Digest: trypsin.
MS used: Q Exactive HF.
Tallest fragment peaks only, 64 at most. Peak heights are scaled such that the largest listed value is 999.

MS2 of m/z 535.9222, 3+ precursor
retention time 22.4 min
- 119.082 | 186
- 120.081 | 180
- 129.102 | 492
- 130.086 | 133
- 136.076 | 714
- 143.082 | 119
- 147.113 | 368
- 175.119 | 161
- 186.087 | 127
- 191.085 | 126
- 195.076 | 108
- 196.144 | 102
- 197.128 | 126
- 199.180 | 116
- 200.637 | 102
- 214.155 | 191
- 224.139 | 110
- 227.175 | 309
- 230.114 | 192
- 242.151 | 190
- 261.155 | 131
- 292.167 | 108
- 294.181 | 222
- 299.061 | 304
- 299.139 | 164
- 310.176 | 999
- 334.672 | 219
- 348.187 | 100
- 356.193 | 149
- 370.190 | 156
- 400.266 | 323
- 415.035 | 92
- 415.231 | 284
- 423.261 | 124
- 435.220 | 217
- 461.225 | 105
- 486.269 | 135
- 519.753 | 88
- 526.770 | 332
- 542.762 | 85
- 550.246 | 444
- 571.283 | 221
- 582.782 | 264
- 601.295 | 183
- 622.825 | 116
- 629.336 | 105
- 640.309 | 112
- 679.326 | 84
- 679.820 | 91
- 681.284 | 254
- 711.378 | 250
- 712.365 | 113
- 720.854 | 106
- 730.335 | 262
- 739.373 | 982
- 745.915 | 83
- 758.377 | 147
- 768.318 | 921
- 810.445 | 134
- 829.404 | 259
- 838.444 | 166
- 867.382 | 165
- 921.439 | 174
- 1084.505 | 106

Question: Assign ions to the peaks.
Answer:
129.10 → a2+
130.09 → y1-NH3+
147.11 → y1+
261.16 → y3+
334.67 → b6++
348.19 → y4+
370.19 → b7++
435.22 → y5+
519.75 → b10-H2O++
550.25 → y6+
571.28 → b5+
681.28 → y7+
711.38 → a7+
739.37 → b7+
768.32 → y8+
810.45 → a8+
838.44 → b8+
867.38 → y9+

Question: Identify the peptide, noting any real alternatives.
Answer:
  VGREEPAVSMDSSGGK, 0.99
Probable second peptide in the scan: TQQYYYENDPKR, 3+, precursor 535.58. Ions: y1+ 175.12, b2+ 230.11, y3+ 400.27, y5+ 629.34, y6+ 758.38, y7+ 921.44, y8+ 1084.51